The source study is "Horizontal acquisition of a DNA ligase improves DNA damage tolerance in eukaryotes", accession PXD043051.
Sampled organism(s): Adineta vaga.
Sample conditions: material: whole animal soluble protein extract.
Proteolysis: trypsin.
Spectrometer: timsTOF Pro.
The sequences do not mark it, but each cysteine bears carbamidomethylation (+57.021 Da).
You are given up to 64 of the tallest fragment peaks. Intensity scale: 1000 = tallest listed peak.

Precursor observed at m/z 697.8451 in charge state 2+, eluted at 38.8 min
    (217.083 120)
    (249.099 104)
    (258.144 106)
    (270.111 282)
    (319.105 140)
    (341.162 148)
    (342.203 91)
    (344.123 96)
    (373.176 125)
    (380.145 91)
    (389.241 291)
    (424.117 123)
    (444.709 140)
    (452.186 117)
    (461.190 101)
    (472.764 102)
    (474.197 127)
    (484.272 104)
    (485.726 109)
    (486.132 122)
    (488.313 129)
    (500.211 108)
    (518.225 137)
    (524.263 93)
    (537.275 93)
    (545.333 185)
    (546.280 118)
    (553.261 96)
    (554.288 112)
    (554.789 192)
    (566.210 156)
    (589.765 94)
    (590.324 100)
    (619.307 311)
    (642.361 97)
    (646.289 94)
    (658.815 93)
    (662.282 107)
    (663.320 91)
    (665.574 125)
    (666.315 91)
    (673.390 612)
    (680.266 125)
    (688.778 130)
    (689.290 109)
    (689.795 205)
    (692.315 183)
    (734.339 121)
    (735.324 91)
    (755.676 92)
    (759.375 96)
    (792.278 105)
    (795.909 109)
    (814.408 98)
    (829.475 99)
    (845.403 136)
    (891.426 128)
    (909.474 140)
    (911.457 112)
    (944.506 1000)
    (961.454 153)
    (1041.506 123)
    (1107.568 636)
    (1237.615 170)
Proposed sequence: ASEYN[+0.9840]GVQGVLEK
Conf.: 99%
Modifications: deamidation on N5 | Elemental formula: C60H95N15O23 | Theoretical neutral mass: 1393.6725 Da | Precursor error: +2.2 ppm | Matched intensity: 39% | Bonds covered: 7 of 12 | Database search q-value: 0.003 | Precursor neutral mass: 1393.676 Da | Residues whose order the peaks leave open: A1-E3, G6-V7, L11-K13
Fragment annotation:
    (217.083 120) (unassigned)
    (249.099 104) (unassigned)
    (258.144 106) (y2-H2O)
    (270.111 282) (b3-H2O)
    (319.105 140) (unassigned)
    (341.162 148) (unassigned)
    (342.203 91) (internal VLE)
    (344.123 96) (unassigned)
    (373.176 125) (unassigned)
    (380.145 91) (internal SEY)
    (389.241 291) (y3)
    (424.117 123) (unassigned)
    (444.709 140) (unassigned)
    (452.186 117) (unassigned)
    (461.190 101) (unassigned)
    (472.764 102) (y9²⁺)
    (474.197 127) (unassigned)
    (484.272 104) (unassigned)
    (485.726 109) (unassigned)
    (486.132 122) (unassigned)
    (488.313 129) (y4)
    (500.211 108) (unassigned)
    (518.225 137) (unassigned)
    (524.263 93) (unassigned)
    (537.275 93) (unassigned)
    (545.333 185) (y5)
    (546.280 118) (unassigned)
    (553.261 96) (unassigned)
    (554.288 112) (y10²⁺)
    (554.789 192) (unassigned)
    (566.210 156) (b5)
    (589.765 94) (unassigned)
    (590.324 100) (unassigned)
    (619.307 311) (unassigned)
    (642.361 97) (unassigned)
    (646.289 94) (unassigned)
    (658.815 93) (unassigned)
    (662.282 107) (unassigned)
    (663.320 91) (unassigned)
    (665.574 125) (unassigned)
    (666.315 91) (unassigned)
    (673.390 612) (y6)
    (680.266 125) (unassigned)
    (688.778 130) (unassigned)
    (689.290 109) (unassigned)
    (689.795 205) (unassigned)
    (692.315 183) (unassigned)
    (734.339 121) (unassigned)
    (735.324 91) (unassigned)
    (755.676 92) (unassigned)
    (759.375 96) (unassigned)
    (792.278 105) (unassigned)
    (795.909 109) (unassigned)
    (814.408 98) (unassigned)
    (829.475 99) (y8)
    (845.403 136) (unassigned)
    (891.426 128) (unassigned)
    (909.474 140) (unassigned)
    (911.457 112) (unassigned)
    (944.506 1000) (y9)
    (961.454 153) (unassigned)
    (1041.506 123) (unassigned)
    (1107.568 636) (y10)
    (1237.615 170) (unassigned)